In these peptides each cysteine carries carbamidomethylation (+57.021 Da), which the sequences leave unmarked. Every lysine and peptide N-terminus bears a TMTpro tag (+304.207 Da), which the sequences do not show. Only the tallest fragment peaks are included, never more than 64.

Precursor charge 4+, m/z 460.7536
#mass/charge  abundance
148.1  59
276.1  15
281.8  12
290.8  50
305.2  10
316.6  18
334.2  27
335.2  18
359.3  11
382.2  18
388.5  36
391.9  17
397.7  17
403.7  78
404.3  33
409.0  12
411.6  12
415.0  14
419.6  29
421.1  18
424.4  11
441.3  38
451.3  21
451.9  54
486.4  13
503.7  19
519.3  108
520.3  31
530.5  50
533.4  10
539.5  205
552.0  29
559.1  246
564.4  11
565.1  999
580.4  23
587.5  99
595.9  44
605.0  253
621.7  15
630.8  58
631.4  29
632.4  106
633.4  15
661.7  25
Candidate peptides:
1. VDLMAHMASKE: high, 99%
Elemental formula: C67[13C]14H136N16[15N]4O23S2
Mass error: -1.5 ppm
Intensity explained: 71%
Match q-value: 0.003
Protein: Glyceraldehyde-3-phosphate dehydrogenase (GAPDH, P04406)
Position in protein: 325-335
Marked peaks:
* 148.1 = y1+
* 580.4 = y2+
* 290.8 = y2++
* 334.2 = y3++
* 539.5 = y7++
* 605.0 = y8++
* 404.3 = b1+
* 519.3 = b2+
* 632.4 = b3+
* 552.0 = b7++
* 587.5 = b8++
* 630.8 = b9++
* 565.1 = b10+++
* 595.9 = y8-H2O++
* 520.3 = b2+ 13C
* 633.4 = b3+ 13C

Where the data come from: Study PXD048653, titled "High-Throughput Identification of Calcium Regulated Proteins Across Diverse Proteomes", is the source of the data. The sample comes from Homo sapiens. Conditions of this sample: strain: HEK293T; material: cell lysate, soluble fraction after heating; treatment: thermal gradient 42-62 °C (PISA); fraction: 2. Protease used: trypsin. Spectra from Orbitrap Eclipse, fragmentation method CID. Fragment tolerance: 0.5 m/z.